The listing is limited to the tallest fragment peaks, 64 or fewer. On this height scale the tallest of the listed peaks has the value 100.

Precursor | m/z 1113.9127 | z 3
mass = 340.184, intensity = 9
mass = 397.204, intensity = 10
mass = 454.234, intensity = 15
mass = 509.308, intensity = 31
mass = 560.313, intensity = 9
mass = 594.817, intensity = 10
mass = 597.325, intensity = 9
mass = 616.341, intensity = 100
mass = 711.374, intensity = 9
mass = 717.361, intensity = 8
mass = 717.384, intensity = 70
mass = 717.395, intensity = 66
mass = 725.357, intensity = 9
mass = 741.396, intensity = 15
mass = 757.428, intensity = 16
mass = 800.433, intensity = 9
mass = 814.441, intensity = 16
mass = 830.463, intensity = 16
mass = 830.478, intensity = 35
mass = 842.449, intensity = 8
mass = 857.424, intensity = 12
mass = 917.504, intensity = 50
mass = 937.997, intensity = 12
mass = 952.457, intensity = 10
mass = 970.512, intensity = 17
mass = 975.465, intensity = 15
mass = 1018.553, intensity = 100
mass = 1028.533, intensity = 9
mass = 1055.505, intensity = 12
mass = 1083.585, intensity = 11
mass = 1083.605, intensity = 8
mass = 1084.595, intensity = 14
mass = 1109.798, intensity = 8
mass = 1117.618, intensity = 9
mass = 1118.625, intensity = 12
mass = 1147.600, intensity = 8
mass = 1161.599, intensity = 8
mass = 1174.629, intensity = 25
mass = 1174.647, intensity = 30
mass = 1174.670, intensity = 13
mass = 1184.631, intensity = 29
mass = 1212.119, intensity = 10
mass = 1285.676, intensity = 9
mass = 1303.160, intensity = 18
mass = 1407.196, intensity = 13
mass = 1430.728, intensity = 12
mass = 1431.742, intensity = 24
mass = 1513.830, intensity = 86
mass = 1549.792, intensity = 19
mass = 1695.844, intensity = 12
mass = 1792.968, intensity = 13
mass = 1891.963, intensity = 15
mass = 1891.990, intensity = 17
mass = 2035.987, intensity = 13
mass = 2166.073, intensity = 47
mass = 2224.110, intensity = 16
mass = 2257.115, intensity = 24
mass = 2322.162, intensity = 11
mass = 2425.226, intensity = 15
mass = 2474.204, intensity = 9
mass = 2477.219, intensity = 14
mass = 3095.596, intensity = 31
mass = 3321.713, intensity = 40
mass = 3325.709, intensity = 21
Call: NLPALMTTQITTYTYNPQ[Deamidated]IGVTSITPTSGVR [0.95]
Monoisotopic mass: 3338.7068 Da | Precursor mass error: +2.8 ppm | Share of listed intensity explained: 65% | Protein: RHS repeat protein (D1632_15390, A0A3M7L862) | Residues: 953-983 | Order not fixed by the main ion series: N1-L5, M6-T7, P17-I19, P26-R31
Labelled peaks: 616.341 (y6), 717.384 (y7), 830.478 (y8), 917.504 (y9), 1018.553 (y10), 1117.618 (y11), 1174.647 (y12), 1513.830 (y15), 757.428 (y15++), 814.441 (y16++), 1891.963 (y18), 2257.115 (y21), 509.308 (b5), 741.396 (b7), 842.449 (b8), 970.512 (b9), 1083.585 (b10), 1184.631 (b11), 1285.676 (b12), 1549.792 (b14), 2166.073 (b19), 2322.162 (b21), 1407.196 (y26-H2O++), 3095.596 (y29-NH3), 1430.728 (b13-H2O), 1431.742 (b13-NH3), 1695.844 (b15-NH3), 2035.987 (b18-NH3), 340.184 (internal PQ[Deamidated]I), 597.325 (internal PQ[Deamidated]IGVT), 1084.595 (b10 iso1), 1118.625 (y11 iso1)

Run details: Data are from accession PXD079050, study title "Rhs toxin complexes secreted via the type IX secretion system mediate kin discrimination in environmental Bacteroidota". The sample is from Chryseobacterium nematophagum. Protease used: trypsin. The mass spectrometer was timsTOF HT.